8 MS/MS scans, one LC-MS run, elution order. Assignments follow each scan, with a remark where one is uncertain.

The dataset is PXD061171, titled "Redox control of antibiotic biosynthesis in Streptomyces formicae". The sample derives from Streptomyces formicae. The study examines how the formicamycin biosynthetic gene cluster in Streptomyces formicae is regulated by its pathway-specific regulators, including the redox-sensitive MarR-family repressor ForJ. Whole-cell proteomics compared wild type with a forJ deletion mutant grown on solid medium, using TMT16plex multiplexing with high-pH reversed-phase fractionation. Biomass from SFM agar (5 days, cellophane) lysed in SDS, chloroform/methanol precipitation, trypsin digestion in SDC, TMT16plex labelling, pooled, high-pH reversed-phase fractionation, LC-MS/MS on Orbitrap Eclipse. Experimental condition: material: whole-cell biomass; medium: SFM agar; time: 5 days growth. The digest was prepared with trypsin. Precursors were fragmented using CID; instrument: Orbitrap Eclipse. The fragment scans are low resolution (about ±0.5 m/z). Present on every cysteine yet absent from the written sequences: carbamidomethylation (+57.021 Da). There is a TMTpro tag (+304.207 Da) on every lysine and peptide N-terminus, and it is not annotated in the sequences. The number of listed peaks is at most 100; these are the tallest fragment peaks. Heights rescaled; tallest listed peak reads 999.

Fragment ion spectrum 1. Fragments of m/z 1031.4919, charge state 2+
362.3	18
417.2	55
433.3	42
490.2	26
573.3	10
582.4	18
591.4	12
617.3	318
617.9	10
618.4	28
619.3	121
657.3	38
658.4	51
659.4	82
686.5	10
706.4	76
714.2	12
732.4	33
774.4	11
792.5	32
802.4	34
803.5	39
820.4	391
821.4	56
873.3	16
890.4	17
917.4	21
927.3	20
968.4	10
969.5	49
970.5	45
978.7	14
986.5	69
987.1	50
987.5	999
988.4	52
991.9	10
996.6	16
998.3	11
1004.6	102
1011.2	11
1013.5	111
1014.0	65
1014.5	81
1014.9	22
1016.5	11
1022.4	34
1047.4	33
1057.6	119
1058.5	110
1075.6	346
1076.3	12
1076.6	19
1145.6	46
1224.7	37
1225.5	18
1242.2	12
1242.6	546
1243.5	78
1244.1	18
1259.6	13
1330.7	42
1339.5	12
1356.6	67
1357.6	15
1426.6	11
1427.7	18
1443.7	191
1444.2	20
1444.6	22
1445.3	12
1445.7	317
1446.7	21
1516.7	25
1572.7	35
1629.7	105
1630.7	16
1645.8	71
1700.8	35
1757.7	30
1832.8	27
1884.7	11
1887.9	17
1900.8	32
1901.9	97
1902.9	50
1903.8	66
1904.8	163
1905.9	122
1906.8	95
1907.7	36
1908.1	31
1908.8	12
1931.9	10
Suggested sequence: GAGESNPSAPSADAEQGGR
How sure: 99%
Peak labels: 417.2 -> y4; 433.3 -> b2; 490.2 -> b3; 617.3 -> y6; 619.3 -> b4; 706.4 -> b5; 732.4 -> y7; 792.5 -> a6; 802.4 -> b6-H2O; 820.4 -> b6; 821.4 -> b6 M+1; 917.4 -> b7; 969.5 -> y10-H2O; 986.5 -> b8-H2O; 987.5 -> y10; 988.4 -> y10 M+1; 1004.6 -> b8; 1022.4 -> p-H2O²⁺; 1057.6 -> b9-H2O; 1058.5 -> y11; 1075.6 -> b9; 1145.6 -> y12; 1224.7 -> y13-H2O; 1242.6 -> y13; 1243.5 -> y13 M+1; 1330.7 -> b12; 1356.6 -> y14; 1357.6 -> y14 M+1; 1427.7 -> b13-H2O; 1443.7 -> y15; 1445.7 -> b13; 1446.7 -> b13 M+1; 1516.7 -> b14; 1572.7 -> y16; 1629.7 -> y17; 1630.7 -> y17 M+1; 1645.8 -> b15; 1700.8 -> y18; 1887.9 -> b18

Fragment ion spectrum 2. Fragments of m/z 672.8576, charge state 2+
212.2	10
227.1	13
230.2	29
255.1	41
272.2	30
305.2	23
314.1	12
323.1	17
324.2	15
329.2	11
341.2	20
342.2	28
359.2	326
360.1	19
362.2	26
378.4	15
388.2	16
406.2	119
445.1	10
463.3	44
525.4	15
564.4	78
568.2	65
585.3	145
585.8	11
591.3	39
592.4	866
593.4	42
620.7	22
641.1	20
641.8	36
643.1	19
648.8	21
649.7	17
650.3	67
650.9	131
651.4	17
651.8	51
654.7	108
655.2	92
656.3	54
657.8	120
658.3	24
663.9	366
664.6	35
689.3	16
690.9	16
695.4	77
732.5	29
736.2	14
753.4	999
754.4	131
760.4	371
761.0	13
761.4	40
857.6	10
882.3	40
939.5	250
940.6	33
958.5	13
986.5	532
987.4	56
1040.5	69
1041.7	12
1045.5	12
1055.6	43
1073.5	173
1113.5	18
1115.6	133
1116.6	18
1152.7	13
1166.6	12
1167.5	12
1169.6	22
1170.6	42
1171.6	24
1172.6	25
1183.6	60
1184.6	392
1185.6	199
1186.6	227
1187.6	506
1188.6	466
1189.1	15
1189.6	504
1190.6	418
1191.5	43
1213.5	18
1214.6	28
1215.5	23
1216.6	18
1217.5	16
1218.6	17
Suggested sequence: TGEPAPESPR
How sure: 99%
Peak labels: 255.1 -> y2-NH3; 272.2 -> y2; 342.2 -> y3-NH3; 359.2 -> y3; 360.1 -> y3 M+1; 406.2 -> b1; 463.3 -> b2; 564.4 -> a3; 568.2 -> y5-NH3; 585.3 -> y5; 592.4 -> b3; 593.4 -> b3 M+1; 663.9 -> p-H2O²⁺; 732.5 -> a5; 753.4 -> y7; 754.4 -> y7 M+1; 760.4 -> b5; 882.3 -> y8; 939.5 -> y9; 940.6 -> y9 M+1; 986.5 -> b7; 987.4 -> b7 M+1; 1055.6 -> b8-H2O; 1073.5 -> b8; 1170.6 -> b9; 1171.6 -> b9 M+1

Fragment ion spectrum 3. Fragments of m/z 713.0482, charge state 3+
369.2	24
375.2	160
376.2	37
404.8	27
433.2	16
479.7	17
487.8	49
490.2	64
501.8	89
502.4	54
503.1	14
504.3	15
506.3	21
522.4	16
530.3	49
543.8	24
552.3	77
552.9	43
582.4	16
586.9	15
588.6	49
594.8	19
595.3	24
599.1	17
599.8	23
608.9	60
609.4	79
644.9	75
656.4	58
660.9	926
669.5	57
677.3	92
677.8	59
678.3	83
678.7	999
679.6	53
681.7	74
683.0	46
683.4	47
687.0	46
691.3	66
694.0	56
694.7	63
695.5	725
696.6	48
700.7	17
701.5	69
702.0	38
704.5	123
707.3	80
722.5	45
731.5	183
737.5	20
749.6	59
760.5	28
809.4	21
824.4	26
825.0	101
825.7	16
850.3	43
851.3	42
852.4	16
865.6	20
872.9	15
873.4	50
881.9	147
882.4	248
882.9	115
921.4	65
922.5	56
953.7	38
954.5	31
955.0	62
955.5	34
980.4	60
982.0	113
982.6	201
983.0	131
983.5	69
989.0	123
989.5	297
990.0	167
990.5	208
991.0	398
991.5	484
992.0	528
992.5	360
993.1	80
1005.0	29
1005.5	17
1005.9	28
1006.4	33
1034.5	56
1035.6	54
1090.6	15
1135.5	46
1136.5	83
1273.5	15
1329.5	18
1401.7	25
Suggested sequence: KAGHTLACAEDAER
How sure: 90%
Peak labels: 375.2 -> y3; 376.2 -> y3 M+1; 490.2 -> y4; 501.8 -> b4²⁺; 850.3 -> y7; 865.6 -> b3; 882.4 -> b11²⁺; 921.4 -> y8; 982.0 -> b13²⁺; 1034.5 -> y9; 1135.5 -> y10

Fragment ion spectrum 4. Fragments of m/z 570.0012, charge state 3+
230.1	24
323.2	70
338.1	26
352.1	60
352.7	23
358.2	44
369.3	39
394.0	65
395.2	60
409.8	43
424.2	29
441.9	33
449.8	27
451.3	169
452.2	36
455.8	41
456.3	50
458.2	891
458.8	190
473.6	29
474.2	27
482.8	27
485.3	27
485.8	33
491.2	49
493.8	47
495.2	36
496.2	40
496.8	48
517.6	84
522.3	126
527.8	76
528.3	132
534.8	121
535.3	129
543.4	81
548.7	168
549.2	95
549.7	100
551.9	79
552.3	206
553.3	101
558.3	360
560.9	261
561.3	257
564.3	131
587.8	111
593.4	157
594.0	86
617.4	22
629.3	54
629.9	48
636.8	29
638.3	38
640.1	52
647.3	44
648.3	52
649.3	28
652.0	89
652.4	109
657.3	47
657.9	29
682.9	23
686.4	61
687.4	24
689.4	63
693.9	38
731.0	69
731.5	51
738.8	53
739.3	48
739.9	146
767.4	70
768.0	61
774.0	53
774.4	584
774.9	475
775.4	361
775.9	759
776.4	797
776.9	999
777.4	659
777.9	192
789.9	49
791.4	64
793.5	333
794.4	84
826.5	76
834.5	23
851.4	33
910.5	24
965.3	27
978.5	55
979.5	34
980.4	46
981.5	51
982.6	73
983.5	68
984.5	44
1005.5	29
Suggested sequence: IERPDAEAAK
How sure: 98%
Peak labels: 451.3 -> y1; 452.2 -> y1 M+1; 458.2 -> b5²⁺; 522.3 -> y2; 558.3 -> b7²⁺; 564.3 -> p-H2O³⁺; 593.4 -> y3; 594.0 -> b8²⁺; 793.5 -> y5; 794.4 -> y5 M+1; 1005.5 -> y7

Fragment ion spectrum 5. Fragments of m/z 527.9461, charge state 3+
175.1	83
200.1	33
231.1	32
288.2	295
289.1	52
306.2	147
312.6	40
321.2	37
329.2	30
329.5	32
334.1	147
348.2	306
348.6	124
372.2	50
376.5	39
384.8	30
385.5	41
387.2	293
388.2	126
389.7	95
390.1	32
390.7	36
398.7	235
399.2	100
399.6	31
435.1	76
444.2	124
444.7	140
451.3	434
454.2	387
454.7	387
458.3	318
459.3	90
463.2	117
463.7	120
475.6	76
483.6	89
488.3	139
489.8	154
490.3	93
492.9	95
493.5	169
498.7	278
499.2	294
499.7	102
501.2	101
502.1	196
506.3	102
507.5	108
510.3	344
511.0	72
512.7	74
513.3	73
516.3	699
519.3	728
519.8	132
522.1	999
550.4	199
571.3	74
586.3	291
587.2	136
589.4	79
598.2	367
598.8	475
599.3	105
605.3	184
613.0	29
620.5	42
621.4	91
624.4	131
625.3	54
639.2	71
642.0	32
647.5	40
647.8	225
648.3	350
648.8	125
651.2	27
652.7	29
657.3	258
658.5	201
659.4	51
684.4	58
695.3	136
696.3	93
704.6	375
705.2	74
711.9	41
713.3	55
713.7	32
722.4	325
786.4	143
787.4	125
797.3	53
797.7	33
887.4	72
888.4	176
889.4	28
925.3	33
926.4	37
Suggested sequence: GM(ox)DATEAQAVLR
How sure: 99%
Peak labels: 175.1 -> y1; 288.2 -> y2; 329.2 -> y6²⁺; 334.1 -> a1; 387.2 -> y3; 444.7 -> y8²⁺; 454.2 -> b6-H2O²⁺; 458.3 -> y4; 459.3 -> y4 M+1; 463.7 -> b6²⁺; 489.8 -> b7-H2O²⁺; 499.2 -> b7²⁺; 522.1 -> p-H2O³⁺; 586.3 -> y5; 587.2 -> y5 M+1; 598.2 -> b9²⁺; 624.4 -> b3; 625.3 -> b3 M+1; 648.3 -> b10²⁺; 657.3 -> y6; 695.3 -> b4; 704.6 -> b11²⁺; 786.4 -> y7; 887.4 -> y8; 925.3 -> b6

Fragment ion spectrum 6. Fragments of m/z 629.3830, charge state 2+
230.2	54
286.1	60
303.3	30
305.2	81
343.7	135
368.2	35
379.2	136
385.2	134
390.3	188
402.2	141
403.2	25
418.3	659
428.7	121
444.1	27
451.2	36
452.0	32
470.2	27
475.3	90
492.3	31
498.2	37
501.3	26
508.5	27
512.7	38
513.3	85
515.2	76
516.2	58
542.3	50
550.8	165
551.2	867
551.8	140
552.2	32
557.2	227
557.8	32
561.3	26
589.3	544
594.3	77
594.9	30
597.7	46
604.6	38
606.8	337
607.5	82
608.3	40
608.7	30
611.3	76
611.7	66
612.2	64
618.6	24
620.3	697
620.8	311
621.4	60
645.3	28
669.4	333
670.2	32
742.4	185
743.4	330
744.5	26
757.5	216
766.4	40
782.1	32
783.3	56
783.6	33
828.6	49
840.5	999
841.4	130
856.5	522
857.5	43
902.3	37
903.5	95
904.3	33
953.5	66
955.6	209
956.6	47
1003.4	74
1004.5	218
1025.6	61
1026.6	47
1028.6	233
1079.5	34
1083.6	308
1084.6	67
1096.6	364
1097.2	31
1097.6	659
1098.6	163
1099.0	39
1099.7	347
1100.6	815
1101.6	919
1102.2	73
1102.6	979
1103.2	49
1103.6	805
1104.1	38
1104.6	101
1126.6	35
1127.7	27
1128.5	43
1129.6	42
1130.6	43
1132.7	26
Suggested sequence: IGNPAVVQR
How sure: 99%
Peak labels: 303.3 -> y2; 385.2 -> y3-NH3; 390.3 -> a1; 402.2 -> y3; 403.2 -> y3 M+1; 418.3 -> b1; 475.3 -> b2; 501.3 -> y4; 561.3 -> a3; 589.3 -> b3; 620.3 -> p-H2O²⁺; 669.4 -> y6; 757.5 -> b5; 766.4 -> y7-NH3; 840.5 -> y8; 841.4 -> y8 M+1; 856.5 -> b6; 857.5 -> b6 M+1; 955.6 -> b7; 956.6 -> b7 M+1; 1083.6 -> b8; 1084.6 -> b8 M+1

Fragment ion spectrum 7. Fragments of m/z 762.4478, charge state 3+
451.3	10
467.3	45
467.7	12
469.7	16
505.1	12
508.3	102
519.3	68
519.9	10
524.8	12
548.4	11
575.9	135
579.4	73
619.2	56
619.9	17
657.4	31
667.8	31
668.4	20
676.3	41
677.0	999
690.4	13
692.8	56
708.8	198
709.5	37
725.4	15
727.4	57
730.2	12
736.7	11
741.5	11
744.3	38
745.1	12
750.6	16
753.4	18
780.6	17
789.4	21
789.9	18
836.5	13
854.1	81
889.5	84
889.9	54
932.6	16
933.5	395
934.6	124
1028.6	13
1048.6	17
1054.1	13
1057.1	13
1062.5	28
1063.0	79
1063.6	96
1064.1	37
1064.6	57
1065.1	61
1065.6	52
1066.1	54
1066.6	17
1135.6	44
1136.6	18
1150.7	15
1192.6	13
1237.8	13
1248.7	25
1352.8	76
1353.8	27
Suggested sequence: KNSVISDPQEAGK
How sure: 99%
Peak labels: 467.3 -> y6²⁺; 508.3 -> y2; 519.3 -> b4²⁺; 575.9 -> b5²⁺; 579.4 -> y3; 677.0 -> b7²⁺; 708.8 -> y11-H2O²⁺; 789.4 -> b9²⁺; 854.1 -> b10²⁺; 889.5 -> b11²⁺; 933.5 -> y6; 934.6 -> y6 M+1; 1048.6 -> y7; 1135.6 -> y8; 1136.6 -> y8 M+1; 1237.8 -> b6; 1248.7 -> y9; 1352.8 -> b7; 1353.8 -> b7 M+1

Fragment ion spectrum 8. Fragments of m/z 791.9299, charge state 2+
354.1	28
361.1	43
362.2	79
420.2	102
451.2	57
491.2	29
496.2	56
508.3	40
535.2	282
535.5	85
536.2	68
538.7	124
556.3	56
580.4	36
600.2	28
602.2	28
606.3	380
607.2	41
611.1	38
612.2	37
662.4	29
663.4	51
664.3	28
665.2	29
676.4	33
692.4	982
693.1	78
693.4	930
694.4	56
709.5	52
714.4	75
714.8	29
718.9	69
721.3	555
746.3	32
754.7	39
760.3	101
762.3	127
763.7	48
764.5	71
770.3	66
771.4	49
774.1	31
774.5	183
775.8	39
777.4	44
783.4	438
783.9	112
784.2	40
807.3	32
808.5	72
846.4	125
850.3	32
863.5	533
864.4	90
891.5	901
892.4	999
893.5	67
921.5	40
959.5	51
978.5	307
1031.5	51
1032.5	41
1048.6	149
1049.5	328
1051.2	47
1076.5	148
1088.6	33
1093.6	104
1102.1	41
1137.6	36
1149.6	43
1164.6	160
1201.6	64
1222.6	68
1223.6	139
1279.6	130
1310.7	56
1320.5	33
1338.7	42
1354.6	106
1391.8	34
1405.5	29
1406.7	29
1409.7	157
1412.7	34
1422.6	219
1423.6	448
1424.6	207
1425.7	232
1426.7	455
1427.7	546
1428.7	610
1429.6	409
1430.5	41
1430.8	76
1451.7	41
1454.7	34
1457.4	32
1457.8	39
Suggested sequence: DDQLDPVLHAR
How sure: 50%
Peak labels: 420.2 -> b1; 496.2 -> y4; 535.2 -> b2; 663.4 -> b3; 664.3 -> b3 M+1; 692.4 -> y6; 783.4 -> p-H2O²⁺; 783.9 -> p-NH3²⁺; 891.5 -> b5; 1048.6 -> y9; 1391.8 -> b10-NH3